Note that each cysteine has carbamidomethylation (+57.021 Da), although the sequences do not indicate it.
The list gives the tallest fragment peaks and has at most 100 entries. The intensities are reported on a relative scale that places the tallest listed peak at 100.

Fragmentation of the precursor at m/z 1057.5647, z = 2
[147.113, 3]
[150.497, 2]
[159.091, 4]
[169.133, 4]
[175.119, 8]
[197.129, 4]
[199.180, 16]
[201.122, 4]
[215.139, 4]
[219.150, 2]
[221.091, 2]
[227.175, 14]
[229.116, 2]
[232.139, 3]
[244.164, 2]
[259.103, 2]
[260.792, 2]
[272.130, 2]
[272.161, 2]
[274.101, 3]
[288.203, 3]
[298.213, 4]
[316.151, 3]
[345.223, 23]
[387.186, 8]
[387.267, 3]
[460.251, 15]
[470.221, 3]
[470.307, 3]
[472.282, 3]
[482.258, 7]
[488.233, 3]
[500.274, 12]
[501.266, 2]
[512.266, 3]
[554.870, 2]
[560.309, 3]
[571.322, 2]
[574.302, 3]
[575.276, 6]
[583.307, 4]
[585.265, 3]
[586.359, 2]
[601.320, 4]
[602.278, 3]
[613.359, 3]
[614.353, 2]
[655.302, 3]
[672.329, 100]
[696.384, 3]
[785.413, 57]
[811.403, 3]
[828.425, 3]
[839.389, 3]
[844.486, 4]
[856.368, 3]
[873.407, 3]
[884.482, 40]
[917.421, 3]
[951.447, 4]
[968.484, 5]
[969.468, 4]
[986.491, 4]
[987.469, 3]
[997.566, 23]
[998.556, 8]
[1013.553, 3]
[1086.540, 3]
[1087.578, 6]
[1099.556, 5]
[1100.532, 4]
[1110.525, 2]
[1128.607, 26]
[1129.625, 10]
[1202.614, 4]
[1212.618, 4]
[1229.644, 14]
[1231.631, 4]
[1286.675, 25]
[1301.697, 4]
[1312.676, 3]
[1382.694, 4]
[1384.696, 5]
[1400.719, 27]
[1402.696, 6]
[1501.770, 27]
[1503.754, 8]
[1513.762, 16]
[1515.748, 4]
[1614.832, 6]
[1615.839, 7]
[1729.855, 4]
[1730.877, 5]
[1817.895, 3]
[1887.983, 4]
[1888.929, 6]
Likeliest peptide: LIASDLTNGTMIVLPDDLGR
Confidence: almost certain, 99%
Could also be: none close
Intensity explained: 71%; Bond coverage: 18 of 19; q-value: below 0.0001; Protein's organism: Bacillus atrophaeus; Residues the ladder does not order: none
Marked peaks:
175.119,y1+
232.139,y2+
345.223,y3+
460.251,y4+
575.276,y5+
672.329,y6+
785.413,y7+
884.482,y8+
997.566,y9+
1128.607,y10+
1229.644,y11+
1286.675,y12+
1400.719,y13+
1501.770,y14+
1614.832,y15+
1729.855,y16+
227.175,b2+
298.213,b3+
500.274,b5+
613.359,b6+
655.302,y6-NH3+
1382.694,y13-H2O+
482.258,b5-H2O+
696.384,b7-H2O+
1099.556,b11-H2O+
1100.532,b11-NH3+
1212.618,b12-H2O+
1312.676,b13-NH3+
199.180,a2+
197.129,internal-LT-H2O
201.122,internal-DL-CO
215.139,internal-LT
229.116,internal-DL
272.161,internal-IAS
274.101,internal-ASD
316.151,internal-SDL
387.186,internal-IASD
1615.839,y15+ isotope

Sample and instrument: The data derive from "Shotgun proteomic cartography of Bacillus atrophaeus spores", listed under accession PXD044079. The material is from Bacillus atrophaeus ATCC 9372. The sample: strain: ATCC 9372; material: spores; extract: SDS-PAGE single band, trypsin digest. Cleaved with trypsin. MS used: Q Exactive HF.